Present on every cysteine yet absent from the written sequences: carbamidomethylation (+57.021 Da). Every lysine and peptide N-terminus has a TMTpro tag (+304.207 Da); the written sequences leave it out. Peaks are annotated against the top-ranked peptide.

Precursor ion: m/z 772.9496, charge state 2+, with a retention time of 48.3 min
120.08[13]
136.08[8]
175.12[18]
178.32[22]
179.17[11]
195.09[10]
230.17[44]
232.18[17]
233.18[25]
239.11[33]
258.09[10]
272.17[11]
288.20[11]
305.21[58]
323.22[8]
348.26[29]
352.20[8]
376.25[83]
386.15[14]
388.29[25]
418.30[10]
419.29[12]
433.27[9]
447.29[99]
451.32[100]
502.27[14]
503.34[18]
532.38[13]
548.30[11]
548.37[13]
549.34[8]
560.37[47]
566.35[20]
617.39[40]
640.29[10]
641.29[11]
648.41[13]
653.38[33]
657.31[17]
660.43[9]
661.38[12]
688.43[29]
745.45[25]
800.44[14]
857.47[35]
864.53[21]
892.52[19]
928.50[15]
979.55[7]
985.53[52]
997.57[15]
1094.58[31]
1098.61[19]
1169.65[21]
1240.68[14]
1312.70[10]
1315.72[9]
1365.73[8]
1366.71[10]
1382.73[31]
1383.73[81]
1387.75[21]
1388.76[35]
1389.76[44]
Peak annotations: 120.08 -> F immonium; 305.21 -> tag ion; 348.26 -> a1; 376.25 -> b1; 419.29 -> a2; 447.29 -> b2; 451.32 -> y1; 532.38 -> a3; 560.37 -> b3; 566.35 -> y2; 617.39 -> b4; 653.38 -> y3; 660.43 -> a5; 688.43 -> b5; 745.45 -> b6; 800.44 -> y4; 857.47 -> y5; 864.53 -> a7; 892.52 -> b7; 928.50 -> y6; 979.55 -> b8; 985.53 -> y7; 1094.58 -> b9; 1098.61 -> y8; 1169.65 -> y9
What it could be:
1) AALGAGFSDK	almost certain
Modified residues: only the fixed ones
Calculated monoisotopic mass: 1543.8855 Da
Precursor mass error: -0.6 ppm
Bonds covered: 9 of 9
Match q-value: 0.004
From protein: Trifunctional enzyme subunit beta, mitochondrial (HADHB, P55084)
Protein's organism: Homo sapiens
Stretches of unproven order: none

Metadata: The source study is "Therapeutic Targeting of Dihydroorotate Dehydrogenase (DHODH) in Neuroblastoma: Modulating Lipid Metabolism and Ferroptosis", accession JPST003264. Organism(s): Homo sapiens. Enzyme used for proteolysis: trypsin. Fragment spectra were generated by HCD and measured on Orbitrap Fusion Lumos.